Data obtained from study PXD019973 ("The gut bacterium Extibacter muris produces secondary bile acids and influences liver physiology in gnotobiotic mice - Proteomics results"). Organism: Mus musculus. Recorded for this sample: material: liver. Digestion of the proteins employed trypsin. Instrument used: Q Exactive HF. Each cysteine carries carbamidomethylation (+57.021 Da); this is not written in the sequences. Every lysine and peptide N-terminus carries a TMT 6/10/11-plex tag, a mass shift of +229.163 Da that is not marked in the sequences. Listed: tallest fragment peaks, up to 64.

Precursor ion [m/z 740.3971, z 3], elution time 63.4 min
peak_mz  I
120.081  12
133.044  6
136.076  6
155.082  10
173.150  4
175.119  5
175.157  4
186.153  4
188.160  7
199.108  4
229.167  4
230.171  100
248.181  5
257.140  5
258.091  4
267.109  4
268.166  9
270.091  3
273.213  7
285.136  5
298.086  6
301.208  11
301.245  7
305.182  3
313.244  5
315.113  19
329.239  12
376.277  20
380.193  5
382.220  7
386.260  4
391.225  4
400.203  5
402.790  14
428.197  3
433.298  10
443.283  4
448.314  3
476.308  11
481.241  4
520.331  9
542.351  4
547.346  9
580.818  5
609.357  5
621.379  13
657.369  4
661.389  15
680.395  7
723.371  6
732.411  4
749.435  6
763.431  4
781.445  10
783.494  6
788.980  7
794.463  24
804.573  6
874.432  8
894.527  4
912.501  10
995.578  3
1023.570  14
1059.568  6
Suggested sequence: APPNATLEHFYQTSGK
Probability correct: 0.99
Alternative assignments: -
Mods: only the fixed ones
Elemental formula: C95[13C]8H157N23[15N]2O29
Precursor error: -4.2 ppm
Bonds covered: 13 of 15
From protein: Ceramide synthase 2 (Cers2, Q924Z4)
Position in protein: 78-93
Organism: Mus musculus
Precursor neutral mass: 2218.169 Da
Annotated peaks:
imm F	120.081
imm Y	136.076
tag ion	230.171
a1	273.213
b1	301.208
y1	376.277
internal LEH	380.193
y2	433.298
internal TLEH	481.241
y3	520.331
b9++	580.818
b4	609.357
y4	621.379
b5	680.395
y5-NH3	732.411
y5	749.435
b6-H2O	763.431
b6	781.445
b7	894.527
y6	912.501
a8	995.578
b8	1023.570
y7	1059.568